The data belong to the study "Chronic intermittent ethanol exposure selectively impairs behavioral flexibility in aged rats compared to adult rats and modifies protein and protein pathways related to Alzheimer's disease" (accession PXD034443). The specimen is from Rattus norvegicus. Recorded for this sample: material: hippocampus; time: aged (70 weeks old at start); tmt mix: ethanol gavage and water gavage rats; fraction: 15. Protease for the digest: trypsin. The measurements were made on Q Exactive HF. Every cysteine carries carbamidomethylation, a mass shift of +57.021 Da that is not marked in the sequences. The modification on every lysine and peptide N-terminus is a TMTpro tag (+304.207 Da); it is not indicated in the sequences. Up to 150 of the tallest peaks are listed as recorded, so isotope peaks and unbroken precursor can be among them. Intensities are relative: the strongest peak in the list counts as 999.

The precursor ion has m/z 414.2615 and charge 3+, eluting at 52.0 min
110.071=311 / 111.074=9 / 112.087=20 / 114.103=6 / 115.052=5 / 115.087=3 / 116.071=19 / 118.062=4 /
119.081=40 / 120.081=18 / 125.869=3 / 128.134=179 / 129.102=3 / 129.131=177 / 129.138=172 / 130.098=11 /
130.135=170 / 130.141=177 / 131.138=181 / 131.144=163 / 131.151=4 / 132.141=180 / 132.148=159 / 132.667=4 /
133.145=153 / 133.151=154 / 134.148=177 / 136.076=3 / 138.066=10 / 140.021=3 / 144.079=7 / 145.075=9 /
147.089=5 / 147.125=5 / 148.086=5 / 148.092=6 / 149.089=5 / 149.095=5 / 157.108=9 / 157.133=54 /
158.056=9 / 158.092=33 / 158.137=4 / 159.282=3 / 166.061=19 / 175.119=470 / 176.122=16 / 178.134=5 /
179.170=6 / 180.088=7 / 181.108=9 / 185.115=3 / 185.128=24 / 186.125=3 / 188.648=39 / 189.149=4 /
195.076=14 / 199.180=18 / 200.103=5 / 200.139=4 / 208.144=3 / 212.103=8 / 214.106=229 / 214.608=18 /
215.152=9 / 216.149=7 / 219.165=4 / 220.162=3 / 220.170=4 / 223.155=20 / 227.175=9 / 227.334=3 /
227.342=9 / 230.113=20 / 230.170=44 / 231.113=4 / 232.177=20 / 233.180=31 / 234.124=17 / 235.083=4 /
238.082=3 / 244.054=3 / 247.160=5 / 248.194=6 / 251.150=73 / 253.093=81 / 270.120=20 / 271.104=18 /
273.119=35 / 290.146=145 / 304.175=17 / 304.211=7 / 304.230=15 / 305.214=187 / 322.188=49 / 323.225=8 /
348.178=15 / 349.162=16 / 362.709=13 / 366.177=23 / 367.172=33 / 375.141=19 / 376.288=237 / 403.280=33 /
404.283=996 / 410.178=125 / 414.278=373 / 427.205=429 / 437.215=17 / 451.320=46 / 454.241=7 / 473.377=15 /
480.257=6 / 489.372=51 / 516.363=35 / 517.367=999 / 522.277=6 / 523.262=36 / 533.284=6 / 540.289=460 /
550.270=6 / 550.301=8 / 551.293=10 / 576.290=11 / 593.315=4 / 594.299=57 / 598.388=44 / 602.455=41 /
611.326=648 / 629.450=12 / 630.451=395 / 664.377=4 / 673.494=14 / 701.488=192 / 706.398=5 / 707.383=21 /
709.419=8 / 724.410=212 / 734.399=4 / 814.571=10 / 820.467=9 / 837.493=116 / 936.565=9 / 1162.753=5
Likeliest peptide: VLLALHDR [99%]
Modified residues: only the fixed ones | Monoisotopic mass: 1239.7624 Da | Error: +0.2 ppm | Bond coverage: 7 of 7 | From protein: ASH2 like histone lysine methyltransferase complex subunit (Ash2l, A0A0G2JT90) | Protein positions: 382-389 | Residues whose order the peaks leave open: none
Annotated peaks: 175.119 -> y1; 290.146 -> y2; 427.205 -> y3; 214.106 -> y3²⁺; 540.289 -> y4; 611.326 -> y5; 724.410 -> y6; 362.709 -> y6²⁺; 837.493 -> y7; 404.283 -> b1; 517.367 -> b2; 630.451 -> b3; 701.488 -> b4; 814.571 -> b5; 157.108 -> y1-H2O; 158.092 -> y1-NH3; 273.119 -> y2-NH3; 410.178 -> y3-NH3; 522.277 -> y4-H2O; 523.262 -> y4-NH3; 593.315 -> y5-H2O; 594.299 -> y5-NH3; 706.398 -> y6-H2O; 707.383 -> y6-NH3; 820.467 -> y7-NH3; 376.288 -> a1; 489.372 -> a2; 602.455 -> a3; 673.494 -> a4; 157.133 -> LA-CO internal; 185.128 -> LA internal; 199.180 -> LL-CO internal; 223.155 -> LH-CO internal; 227.175 -> LL internal; 251.150 -> LH internal; 253.093 -> HD internal; 322.188 -> ALH internal; 366.177 -> LHD internal; 437.215 -> ALHD internal; 110.071 -> imm. H; 112.087 -> imm. R-NH3; 305.214 -> tag ion; 128.134 -> reporter ion; 129.131 -> reporter ion; 129.138 -> reporter ion; 130.135 -> reporter ion; 130.141 -> reporter ion; 131.138 -> reporter ion; 131.144 -> reporter ion; 131.151 -> reporter ion; 132.141 -> reporter ion; 132.148 -> reporter ion; 133.145 -> reporter ion; 133.151 -> reporter ion; 134.148 -> reporter ion; 111.074 -> imm. H iso1; 158.137 -> LA-CO internal iso1; 176.122 -> y1 iso1; 214.608 -> y3²⁺ iso1